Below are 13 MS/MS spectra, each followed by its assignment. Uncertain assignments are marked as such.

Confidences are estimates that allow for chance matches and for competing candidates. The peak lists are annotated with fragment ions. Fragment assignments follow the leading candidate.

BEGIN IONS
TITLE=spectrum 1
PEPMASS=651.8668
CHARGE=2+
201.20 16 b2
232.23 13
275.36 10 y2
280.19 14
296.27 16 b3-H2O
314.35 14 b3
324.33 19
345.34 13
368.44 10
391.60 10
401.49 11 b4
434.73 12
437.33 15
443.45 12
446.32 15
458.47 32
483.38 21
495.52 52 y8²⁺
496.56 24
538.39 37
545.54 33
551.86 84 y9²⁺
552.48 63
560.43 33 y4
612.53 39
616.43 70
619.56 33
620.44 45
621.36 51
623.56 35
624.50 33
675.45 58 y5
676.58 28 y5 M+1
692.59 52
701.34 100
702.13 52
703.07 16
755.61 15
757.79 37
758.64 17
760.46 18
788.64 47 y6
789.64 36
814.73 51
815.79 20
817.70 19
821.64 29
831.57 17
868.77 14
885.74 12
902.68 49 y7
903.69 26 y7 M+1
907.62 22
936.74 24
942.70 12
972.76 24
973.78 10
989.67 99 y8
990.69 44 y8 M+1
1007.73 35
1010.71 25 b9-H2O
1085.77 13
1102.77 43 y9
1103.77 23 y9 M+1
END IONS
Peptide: SLLSNLDE(cam)VKK (prob. 65%)

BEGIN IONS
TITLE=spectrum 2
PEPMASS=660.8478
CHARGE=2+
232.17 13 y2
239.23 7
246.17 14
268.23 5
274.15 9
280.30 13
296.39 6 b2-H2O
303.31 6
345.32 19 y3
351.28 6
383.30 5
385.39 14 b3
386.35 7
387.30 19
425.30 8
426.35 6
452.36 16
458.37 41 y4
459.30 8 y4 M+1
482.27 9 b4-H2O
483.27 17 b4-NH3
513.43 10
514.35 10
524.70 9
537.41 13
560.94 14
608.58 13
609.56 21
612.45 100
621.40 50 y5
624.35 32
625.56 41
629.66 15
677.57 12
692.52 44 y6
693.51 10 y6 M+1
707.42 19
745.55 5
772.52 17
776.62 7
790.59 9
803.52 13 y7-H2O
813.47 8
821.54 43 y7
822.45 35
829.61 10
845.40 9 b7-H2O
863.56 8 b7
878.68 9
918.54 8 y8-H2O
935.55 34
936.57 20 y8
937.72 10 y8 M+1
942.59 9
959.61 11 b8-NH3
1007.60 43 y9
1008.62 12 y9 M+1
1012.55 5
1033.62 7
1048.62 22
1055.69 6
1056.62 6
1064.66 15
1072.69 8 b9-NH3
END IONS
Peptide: (cam)-QKADEAYLIGR (prob. 45%); QK(cam)ADEAYLIGR (prob. 25%)

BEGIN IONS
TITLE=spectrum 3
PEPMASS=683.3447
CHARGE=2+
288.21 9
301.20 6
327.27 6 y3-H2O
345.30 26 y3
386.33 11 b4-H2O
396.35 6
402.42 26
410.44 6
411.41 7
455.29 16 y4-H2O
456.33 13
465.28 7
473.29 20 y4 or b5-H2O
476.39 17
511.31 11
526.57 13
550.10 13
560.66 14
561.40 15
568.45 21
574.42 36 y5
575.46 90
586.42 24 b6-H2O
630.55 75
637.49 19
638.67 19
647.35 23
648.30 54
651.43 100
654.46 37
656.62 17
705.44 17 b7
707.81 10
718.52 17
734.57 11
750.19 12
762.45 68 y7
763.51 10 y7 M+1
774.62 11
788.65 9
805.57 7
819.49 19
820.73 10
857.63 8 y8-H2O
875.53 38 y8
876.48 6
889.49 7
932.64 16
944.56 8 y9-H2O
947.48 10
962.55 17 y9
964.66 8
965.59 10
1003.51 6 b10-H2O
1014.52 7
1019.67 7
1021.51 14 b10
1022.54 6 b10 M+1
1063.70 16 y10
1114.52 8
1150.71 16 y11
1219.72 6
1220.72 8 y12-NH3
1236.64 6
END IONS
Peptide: (cam)-ASSTSLTSTQPTK (prob. 60%)

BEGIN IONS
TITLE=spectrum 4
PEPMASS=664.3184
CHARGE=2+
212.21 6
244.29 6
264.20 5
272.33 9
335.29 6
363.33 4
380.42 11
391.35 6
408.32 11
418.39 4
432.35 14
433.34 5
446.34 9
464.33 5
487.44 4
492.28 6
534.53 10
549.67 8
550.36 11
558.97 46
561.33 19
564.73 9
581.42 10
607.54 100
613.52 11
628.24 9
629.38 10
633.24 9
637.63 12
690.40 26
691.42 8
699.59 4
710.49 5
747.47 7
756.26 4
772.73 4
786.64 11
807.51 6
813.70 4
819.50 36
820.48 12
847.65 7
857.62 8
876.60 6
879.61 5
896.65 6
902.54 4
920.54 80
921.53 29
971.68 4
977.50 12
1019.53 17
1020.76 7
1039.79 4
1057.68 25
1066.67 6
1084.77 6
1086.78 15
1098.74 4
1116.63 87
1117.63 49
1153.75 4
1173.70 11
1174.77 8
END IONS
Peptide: unassigned

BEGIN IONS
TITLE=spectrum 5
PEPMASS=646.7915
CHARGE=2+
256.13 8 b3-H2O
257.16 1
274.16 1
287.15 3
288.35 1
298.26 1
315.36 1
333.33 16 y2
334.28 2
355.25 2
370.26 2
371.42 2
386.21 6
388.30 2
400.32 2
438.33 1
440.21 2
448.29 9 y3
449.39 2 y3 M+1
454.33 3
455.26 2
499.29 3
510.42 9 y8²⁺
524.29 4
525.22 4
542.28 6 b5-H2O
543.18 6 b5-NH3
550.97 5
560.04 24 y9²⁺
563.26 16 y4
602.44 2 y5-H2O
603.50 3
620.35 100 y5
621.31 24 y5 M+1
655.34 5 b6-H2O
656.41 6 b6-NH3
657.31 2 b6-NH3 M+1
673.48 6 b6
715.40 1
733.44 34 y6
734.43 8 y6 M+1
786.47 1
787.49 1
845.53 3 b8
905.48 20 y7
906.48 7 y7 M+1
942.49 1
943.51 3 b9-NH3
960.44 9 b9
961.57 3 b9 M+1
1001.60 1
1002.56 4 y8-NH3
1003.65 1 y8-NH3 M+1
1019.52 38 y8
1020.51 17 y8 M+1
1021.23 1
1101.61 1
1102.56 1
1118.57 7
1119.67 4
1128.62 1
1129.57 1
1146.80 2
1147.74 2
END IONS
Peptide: SSVND(cam)IGDDWK (prob. 90%)
Error: +0.3 ppm | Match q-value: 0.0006 | Taxon: Gallus gallus

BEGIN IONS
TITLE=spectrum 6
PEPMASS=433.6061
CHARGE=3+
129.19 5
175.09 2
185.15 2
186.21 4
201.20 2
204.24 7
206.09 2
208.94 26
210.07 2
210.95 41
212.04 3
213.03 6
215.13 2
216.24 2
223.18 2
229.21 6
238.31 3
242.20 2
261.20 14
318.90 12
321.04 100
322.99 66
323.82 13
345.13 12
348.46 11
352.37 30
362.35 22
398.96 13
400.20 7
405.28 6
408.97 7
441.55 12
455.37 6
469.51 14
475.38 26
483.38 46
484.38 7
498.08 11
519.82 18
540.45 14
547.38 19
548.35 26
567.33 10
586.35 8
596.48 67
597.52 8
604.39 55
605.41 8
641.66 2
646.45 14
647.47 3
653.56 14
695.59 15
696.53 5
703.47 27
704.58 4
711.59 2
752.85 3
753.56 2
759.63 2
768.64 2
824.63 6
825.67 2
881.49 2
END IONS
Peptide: no confident match

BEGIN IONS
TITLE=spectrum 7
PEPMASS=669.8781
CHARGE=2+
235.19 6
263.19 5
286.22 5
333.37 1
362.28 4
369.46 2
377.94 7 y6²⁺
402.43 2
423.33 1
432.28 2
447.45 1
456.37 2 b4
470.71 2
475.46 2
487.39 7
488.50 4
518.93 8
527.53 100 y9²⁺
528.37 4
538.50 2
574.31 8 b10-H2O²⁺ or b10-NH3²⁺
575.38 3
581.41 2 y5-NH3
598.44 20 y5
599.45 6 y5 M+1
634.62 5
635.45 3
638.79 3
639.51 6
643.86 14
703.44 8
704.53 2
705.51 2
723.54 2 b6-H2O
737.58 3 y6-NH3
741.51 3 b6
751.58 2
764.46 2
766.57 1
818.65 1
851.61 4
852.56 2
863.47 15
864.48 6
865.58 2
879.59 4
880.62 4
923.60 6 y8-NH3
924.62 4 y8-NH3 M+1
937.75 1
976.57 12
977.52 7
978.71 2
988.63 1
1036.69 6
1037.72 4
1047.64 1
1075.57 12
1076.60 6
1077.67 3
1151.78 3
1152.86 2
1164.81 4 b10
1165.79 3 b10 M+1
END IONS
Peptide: (cam)-IDLGERPVVQR (prob. 50%); ID(cam)LGERPVVQR (prob. 20%)

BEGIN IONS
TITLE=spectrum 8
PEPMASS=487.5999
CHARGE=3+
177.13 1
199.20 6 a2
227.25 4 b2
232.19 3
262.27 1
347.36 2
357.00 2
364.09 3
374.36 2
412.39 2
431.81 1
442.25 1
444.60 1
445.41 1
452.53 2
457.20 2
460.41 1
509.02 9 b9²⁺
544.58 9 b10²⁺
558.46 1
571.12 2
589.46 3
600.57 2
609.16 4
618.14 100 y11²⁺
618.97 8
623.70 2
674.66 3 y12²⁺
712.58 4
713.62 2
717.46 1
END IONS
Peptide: LLSHHAN(deam)IEALNK (prob. 75%)

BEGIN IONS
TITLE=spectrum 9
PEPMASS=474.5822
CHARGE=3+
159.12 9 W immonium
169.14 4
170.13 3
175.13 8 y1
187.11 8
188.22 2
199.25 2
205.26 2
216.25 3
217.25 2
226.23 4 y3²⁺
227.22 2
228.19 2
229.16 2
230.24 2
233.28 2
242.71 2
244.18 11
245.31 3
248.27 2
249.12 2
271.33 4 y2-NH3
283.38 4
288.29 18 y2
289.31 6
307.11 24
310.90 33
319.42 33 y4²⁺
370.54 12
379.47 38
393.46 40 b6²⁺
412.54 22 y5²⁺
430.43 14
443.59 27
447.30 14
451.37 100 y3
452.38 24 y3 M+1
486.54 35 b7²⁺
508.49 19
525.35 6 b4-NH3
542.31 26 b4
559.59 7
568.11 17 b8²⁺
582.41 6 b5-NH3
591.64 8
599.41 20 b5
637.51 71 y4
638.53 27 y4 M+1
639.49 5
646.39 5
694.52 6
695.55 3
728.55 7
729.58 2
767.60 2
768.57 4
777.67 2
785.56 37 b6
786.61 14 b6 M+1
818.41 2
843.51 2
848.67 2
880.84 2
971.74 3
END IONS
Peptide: (cam)-KNLEGWWYIR (prob. 50%); K(cam)NLEGWWYIR (prob. 20%)

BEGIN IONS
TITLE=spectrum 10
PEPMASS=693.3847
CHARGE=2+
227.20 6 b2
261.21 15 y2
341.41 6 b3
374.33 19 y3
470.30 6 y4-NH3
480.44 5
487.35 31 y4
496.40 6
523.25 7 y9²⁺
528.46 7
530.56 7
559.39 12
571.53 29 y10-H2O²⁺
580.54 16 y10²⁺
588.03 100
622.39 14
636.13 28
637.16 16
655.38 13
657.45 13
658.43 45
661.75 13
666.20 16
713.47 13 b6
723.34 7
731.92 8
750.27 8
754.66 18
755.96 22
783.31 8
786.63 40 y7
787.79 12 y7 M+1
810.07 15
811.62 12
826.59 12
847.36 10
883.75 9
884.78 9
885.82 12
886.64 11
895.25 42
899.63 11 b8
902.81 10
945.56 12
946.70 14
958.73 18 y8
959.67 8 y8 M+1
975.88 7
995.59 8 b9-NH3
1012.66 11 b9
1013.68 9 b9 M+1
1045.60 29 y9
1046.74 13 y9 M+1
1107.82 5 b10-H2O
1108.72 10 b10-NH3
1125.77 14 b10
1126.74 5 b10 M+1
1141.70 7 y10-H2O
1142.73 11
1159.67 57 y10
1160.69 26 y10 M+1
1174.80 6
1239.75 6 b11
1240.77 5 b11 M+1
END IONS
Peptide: LLNSD(cam)LGELINK (prob. 75%)

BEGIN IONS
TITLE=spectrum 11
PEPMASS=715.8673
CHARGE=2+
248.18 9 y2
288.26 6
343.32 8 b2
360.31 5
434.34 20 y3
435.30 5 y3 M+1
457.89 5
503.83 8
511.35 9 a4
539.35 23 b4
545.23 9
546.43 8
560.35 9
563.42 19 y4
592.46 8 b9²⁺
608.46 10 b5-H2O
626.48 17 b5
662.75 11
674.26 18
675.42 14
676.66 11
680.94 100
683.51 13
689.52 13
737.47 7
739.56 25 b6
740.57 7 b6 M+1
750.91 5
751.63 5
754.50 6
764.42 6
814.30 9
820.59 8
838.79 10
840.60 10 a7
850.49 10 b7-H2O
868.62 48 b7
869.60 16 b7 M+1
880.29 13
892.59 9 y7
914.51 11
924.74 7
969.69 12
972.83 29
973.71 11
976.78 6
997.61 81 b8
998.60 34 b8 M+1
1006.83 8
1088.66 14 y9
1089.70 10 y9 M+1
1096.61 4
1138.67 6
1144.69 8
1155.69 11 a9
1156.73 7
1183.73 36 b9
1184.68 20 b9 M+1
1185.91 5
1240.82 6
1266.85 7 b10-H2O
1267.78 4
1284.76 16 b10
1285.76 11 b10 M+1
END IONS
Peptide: (cam)-REPVSLEEWTK (prob. 45%); RE(cam)PVSLEEWTK (prob. 25%)

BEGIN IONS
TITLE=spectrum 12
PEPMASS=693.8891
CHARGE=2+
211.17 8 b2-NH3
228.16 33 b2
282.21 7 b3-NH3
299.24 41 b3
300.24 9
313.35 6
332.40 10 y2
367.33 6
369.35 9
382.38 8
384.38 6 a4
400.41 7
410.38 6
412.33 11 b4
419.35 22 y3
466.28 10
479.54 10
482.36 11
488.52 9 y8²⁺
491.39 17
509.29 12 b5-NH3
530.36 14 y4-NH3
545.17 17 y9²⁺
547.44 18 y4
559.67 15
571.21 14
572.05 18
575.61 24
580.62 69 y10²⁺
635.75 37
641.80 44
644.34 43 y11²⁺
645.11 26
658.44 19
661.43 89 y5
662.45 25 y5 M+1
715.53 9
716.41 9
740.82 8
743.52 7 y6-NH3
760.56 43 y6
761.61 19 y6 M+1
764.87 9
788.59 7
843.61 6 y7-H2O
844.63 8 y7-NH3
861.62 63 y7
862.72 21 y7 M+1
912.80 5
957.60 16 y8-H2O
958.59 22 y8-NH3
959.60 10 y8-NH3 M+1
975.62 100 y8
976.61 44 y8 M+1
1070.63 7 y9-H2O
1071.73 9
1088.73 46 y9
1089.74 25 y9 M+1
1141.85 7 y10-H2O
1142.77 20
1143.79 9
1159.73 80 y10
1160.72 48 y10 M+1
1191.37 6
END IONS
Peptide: VQALNTVNQSK(cam)K (prob. 70%)

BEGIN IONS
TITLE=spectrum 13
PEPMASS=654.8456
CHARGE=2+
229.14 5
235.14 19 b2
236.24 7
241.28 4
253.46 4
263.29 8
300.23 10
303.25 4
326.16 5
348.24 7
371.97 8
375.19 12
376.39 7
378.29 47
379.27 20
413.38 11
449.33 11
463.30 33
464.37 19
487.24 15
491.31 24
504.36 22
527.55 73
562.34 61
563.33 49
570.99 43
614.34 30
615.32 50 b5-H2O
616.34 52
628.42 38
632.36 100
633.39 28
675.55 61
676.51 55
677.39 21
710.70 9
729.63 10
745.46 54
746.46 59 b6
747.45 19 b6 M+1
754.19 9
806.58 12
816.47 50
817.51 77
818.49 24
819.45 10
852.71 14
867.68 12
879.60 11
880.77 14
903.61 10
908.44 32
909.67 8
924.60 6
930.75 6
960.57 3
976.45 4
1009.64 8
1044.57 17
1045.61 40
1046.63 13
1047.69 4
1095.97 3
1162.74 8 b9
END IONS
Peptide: YAVE(cam)ILTWEK (prob. 30%)

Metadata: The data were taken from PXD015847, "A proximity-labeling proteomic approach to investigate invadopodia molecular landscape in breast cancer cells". The material is from Homo sapiens. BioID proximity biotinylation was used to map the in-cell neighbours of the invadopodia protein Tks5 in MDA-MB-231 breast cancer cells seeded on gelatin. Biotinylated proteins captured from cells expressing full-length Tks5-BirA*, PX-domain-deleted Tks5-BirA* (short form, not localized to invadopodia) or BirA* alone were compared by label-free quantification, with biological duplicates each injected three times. The enzyme used for digestion was trypsin. Source instrument: LTQ Orbitrap Velos. Low-resolution MS/MS; allow 0.5 m/z on fragment masses.